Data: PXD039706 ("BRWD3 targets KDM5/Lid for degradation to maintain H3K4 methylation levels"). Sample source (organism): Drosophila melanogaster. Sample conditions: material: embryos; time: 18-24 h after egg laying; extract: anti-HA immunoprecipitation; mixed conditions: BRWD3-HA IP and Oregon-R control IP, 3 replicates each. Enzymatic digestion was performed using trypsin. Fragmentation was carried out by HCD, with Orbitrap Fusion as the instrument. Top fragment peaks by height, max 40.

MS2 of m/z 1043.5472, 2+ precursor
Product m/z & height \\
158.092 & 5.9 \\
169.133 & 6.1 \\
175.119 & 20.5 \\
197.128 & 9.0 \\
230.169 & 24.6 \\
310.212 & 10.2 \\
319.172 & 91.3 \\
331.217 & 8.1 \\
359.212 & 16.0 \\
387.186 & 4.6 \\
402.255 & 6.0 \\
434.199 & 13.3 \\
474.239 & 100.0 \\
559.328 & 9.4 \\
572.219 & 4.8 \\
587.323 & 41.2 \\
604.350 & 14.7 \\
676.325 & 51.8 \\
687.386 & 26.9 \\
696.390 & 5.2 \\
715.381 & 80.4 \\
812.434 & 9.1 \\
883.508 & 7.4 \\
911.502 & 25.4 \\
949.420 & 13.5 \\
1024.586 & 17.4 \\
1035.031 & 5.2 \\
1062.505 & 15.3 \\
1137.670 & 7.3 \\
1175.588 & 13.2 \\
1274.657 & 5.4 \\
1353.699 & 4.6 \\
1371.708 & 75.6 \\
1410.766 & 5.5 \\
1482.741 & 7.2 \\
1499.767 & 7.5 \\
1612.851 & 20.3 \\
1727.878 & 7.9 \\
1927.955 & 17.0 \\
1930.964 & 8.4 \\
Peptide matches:
1. [+229.1629]-EDLQPVIISADIEDGSR | 0.99
Molecular formula: C86[13C]4H149N22[15N]O33
Theoretical neutral mass: 2085.0793 Da
Precursor mass error: +0.3 ppm
Matched intensity: 93%
Bonds covered: 12 of 16
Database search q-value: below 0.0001
Marked peaks:
ion	m/z
b2	474.239
y3	319.172
b4	715.381
y13	1371.708
y6	676.325
b3	587.323
a4	687.386
b6	911.502
tag ion	230.169
y1	175.119
y15	1612.851
b7	1024.586
b1	359.212
y10	1062.505
y9	949.420
y4	434.199
y11	1175.588
internal PVI	310.212
a3	559.328
b5	812.434
internal PV	197.128
a1	331.217
y16	1727.878
y14	1499.767
a6	883.508
b8	1137.670
y14-NH3	1482.741
internal PV-CO	169.133
y1-NH3	158.092
b11	1410.766
y12	1274.657
precursor-NH3^2	1035.031
y13-H2O	1353.699
internal ISAD	387.186